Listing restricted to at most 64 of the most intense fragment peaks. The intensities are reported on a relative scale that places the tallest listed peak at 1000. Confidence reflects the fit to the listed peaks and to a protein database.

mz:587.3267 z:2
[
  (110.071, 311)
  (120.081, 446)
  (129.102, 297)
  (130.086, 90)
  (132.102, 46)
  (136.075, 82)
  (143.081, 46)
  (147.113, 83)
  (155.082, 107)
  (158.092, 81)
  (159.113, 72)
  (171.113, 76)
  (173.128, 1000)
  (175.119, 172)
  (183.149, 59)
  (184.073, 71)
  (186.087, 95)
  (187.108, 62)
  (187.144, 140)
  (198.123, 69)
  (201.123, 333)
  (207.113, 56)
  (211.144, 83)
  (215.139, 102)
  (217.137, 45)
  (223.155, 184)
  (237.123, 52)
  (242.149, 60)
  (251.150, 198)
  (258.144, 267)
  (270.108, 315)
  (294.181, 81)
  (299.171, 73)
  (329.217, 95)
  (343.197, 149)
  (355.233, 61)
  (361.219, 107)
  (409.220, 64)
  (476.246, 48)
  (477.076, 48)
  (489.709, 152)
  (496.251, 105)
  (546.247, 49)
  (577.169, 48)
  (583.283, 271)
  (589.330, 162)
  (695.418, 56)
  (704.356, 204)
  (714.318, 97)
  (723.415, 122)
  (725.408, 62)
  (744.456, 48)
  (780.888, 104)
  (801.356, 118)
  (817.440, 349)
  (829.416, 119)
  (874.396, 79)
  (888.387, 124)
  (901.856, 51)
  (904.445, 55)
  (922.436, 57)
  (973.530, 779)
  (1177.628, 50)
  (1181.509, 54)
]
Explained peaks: y1-NH3 (158.092), a2 (173.128), y1 (175.119), b2 (201.123), b3 (258.144), y3 (361.219), y7++ (409.220), y4 (476.246), y5 (589.330), y6 (704.356), y7 (817.440), y9 (973.530)
Possible sequences:
* TVGVLDLDSVR: 0.99
Precursor mass error: -1.1 ppm
Share of listed intensity explained: 39%
Bonds covered: 8 of 10
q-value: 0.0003
Source protein: E (A0A0F7SPE3)
Measured neutral mass: 1172.639 Da
Order not fixed by the main ion series: T1-V2, S9-V10
Further peaks fit a co-eluting peptide: TPTRPGLFSSMSSFSR, 3+, precursor 586.63. Ions: y4 (496.251), y5 (583.283), y6 (714.318), b7 (723.415), y7 (801.356), y8 (888.387)

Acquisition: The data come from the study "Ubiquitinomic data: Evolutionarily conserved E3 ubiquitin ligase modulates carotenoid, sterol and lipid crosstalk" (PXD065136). Sample source (organism): Phaffia rhodozyma. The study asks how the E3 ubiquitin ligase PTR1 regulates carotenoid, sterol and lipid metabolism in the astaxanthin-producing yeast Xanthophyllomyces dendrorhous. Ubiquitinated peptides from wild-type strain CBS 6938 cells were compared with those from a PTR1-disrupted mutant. Recorded for this sample: strain: CBS 6938; material: cells; time: 12 h culture; extract: K-ε-GG ubiquitin remnant peptide enrichment. Digestion enzyme: trypsin. The fragmentation method was HCD, and the measurements were made on Q Exactive HF-X.